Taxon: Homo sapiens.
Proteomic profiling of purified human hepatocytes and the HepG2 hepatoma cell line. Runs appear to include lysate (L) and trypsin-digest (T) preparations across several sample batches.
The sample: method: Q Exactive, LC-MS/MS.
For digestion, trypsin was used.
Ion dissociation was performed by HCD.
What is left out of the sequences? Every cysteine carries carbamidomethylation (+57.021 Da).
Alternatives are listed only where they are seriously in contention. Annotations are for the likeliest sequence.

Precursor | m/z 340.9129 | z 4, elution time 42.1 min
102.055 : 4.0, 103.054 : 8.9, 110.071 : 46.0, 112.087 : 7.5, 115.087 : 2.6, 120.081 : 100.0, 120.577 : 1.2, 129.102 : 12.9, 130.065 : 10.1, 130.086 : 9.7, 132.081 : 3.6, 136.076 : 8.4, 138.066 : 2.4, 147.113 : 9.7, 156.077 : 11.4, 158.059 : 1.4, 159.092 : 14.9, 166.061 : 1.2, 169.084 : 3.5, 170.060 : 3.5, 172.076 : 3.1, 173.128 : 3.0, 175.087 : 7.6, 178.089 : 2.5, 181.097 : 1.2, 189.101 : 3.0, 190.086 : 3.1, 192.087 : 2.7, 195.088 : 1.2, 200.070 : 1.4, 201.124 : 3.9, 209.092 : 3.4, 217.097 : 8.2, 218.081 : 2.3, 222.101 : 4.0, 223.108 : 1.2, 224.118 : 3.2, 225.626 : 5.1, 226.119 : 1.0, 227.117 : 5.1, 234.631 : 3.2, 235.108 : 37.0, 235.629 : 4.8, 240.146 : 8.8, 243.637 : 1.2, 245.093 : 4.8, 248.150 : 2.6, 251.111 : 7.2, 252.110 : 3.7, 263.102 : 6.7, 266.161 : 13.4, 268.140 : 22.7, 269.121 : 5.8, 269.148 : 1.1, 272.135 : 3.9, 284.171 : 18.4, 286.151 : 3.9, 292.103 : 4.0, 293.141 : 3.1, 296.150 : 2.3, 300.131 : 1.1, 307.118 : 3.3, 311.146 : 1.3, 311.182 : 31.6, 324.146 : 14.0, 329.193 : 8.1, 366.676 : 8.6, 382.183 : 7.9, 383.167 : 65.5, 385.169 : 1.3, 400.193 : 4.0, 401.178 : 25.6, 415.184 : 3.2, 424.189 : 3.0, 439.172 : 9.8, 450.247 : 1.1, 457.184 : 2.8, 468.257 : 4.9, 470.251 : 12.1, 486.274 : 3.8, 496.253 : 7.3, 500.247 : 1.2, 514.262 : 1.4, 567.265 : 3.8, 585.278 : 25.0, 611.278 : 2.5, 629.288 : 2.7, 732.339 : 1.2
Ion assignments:
y1: 147.113
y2: 284.171
y3: 470.251
y3^2: 235.629
y4: 585.278
y4^2: 293.141
y5: 732.339
y5^2: 366.676
y6^2: 424.189
b2: 286.151
b3: 401.178
b4: 514.262
b5: 629.288
y1-H2O: 129.102
y1-NH3: 130.086
y2-H2O: 266.161
y3-NH3^2: 227.117
y4-H2O: 567.265
y6-H2O^2: 415.184
b2-H2O: 268.140
b2-NH3: 269.121
b3-H2O: 383.167
b3-H2O^2: 192.087
b4-H2O: 496.253
b5-H2O: 611.278
a1: 102.055
internal-DF-CO: 235.108
internal-DF: 263.102
internal-RD: 272.135
internal-WH-CO: 296.150
internal-WH: 324.146
internal-DWH: 439.172
internal-RDLD: 500.247
imm H: 110.071
imm R-NH3: 112.087
imm F: 120.081
imm W: 159.092
Peptide matches:
  ERDLDFDWHK (0.99)
Modifications: none
Chemical formula: C61H85N17O19
Monoisotopic mass: 1359.6208 Da
Error: +1.3 ppm
Source protein: Dystonin (DST, Q03001)
Protein positions: 1252-1261
Taxon: Homo sapiens
Neutral mass: 1359.622 Da